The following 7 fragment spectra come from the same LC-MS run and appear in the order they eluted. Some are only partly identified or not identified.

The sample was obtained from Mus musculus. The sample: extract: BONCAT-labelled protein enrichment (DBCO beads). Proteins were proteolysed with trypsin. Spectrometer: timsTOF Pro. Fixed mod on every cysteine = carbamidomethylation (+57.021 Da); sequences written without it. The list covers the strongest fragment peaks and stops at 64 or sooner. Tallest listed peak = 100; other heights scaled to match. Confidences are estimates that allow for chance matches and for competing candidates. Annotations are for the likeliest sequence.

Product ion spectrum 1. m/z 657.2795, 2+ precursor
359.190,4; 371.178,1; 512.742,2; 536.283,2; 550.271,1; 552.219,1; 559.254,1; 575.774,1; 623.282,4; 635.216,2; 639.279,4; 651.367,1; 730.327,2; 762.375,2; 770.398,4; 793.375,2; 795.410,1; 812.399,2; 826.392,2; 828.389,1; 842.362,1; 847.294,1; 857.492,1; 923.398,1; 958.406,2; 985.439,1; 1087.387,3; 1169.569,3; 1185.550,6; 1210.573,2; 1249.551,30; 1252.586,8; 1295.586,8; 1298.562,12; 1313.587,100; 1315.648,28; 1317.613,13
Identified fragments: 826.392: y6 | 635.216: b5 | 923.398: y7-NH3 | 847.294: b7-CH4SO
Peptide call: [-17.0265]-QDFNM[+15.9949]M[+15.9949]EQKK (prob. 60%)

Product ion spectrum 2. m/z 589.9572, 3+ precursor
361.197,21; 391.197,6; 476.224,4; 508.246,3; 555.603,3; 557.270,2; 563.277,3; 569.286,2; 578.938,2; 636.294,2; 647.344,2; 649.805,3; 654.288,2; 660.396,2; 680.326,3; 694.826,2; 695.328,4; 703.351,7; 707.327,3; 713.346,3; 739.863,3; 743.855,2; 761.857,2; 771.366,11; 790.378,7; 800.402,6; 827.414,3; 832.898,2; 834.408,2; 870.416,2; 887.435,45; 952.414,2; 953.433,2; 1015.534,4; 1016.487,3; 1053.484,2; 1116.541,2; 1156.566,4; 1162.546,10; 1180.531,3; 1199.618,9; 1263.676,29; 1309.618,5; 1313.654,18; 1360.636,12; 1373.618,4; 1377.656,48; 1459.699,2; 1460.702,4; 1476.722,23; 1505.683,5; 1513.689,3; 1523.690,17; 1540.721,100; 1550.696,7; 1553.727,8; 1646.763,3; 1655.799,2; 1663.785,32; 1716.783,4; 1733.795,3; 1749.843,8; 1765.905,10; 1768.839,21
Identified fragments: 361.197: y2 | 476.224: y3 | 703.351: y5 | 790.378: y6 | 887.435: y7 | 1015.534: y8 | 1377.656: y11 | 1540.721: y12 | 391.197: b3 | 870.416: y7-NH3 | 1199.618: y10-CH4SO | 1313.654: y11-CH4SO | 1360.636: y11-NH3 | 680.326: y11-H2O²⁺ | 1476.722: y12-CH4SO | 1523.690: y12-NH3 | 761.857: y12-H2O²⁺ | 695.328: b12-H2O²⁺
Peptide call: NLYNTM[+15.9949]KPSNLDWR (prob. 99%)
PTMs: oxidation on M6

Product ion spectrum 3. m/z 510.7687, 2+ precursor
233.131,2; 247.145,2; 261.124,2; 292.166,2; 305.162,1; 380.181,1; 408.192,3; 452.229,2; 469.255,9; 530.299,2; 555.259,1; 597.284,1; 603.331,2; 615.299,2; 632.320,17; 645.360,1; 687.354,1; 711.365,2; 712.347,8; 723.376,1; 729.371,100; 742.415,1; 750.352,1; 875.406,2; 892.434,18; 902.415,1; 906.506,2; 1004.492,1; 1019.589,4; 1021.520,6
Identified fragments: 469.255: y3 | 632.320: y4 | 729.371: y5 | 892.434: y6 | 292.166: b2 | 305.162: y2-NH3 | 452.229: y3-NH3 | 712.347: y5-NH3 | 875.406: y6-NH3 | 261.124: internal YP | 408.192: internal PYF | 555.259: internal PYFF
Peptide call: KYPYFFR (prob. 99%)
PTMs: none

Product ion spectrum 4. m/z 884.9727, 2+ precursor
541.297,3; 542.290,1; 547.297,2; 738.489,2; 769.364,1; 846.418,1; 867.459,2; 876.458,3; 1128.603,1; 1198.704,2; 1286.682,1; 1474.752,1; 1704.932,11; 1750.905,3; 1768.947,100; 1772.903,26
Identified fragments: 547.297: y5 | 1128.603: y10 | 876.458: prec-NH3²⁺
Peptide call: LVIEDAPKPCVPVGM[+15.9949]K (prob. 60%)

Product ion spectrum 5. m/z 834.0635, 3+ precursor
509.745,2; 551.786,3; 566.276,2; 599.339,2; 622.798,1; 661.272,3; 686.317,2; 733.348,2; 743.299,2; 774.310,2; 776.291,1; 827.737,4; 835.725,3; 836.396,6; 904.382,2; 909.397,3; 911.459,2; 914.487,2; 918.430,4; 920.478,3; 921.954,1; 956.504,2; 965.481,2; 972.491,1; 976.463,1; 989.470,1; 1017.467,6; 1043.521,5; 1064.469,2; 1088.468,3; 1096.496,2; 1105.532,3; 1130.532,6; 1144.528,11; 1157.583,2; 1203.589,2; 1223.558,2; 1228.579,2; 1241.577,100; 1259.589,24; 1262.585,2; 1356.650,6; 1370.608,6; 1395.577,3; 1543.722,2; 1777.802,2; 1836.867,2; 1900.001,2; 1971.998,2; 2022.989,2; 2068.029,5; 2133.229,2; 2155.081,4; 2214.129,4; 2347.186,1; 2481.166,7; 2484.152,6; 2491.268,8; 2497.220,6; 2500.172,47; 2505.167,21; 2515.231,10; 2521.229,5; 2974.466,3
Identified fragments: 733.348: y6 | 918.430: y8 | 1144.528: y10 | 1241.577: y11 | 1370.608: y12 | 920.478: y16²⁺ | 661.272: b6 | 776.291: b7 | 904.382: b8 | 1017.467: b9 | 1130.532: b10 | 1259.589: b11 | 1356.650: b12 | 1223.558: y11-H2O | 911.459: y16-H2O²⁺ | 989.470: a9 | 2500.172: prec
Peptide call: ADCSNIDKILEPPEGQDEGVWK (prob. 90%)
PTMs: only the fixed ones

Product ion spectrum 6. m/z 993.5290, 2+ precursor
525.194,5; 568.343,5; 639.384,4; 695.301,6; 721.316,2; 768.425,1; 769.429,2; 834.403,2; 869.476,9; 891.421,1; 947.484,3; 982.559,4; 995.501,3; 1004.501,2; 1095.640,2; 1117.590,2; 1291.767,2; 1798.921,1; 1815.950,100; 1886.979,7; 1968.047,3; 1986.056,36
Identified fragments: 568.343: y5 | 639.384: y6 | 768.425: y7 | 869.476: y8 | 982.559: y9 | 1095.640: y10 | 1815.950: y16 | 1886.979: y17 | 1004.501: b9 | 1117.590: b10 | 1798.921: y16-NH3
Peptide call: VAPEEHPMLLTEAPLNPK (prob. 90%)
PTMs: none

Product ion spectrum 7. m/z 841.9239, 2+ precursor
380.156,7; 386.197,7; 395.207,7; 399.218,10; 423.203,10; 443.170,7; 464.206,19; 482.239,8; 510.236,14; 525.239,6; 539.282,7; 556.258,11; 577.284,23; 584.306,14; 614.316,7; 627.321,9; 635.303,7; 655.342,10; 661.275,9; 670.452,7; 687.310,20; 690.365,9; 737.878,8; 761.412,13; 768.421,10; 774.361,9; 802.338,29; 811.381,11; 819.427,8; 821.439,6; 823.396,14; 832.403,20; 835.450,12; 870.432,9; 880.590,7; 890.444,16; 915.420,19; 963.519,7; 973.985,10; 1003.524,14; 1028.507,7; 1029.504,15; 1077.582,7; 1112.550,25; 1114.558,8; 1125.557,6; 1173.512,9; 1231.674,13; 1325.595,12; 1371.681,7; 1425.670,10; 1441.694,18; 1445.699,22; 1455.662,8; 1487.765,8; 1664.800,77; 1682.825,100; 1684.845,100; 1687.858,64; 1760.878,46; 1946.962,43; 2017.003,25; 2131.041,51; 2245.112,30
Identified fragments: 687.310: y5 | 802.338: y6 | 915.420: y7 | 1028.507: y8 | 1441.694: y12 | 655.342: b6 | 768.421: b7 | 1325.595: y11-NH3
Peptide call: LQVGQELIDYFSDR (prob. 90%)
PTMs: none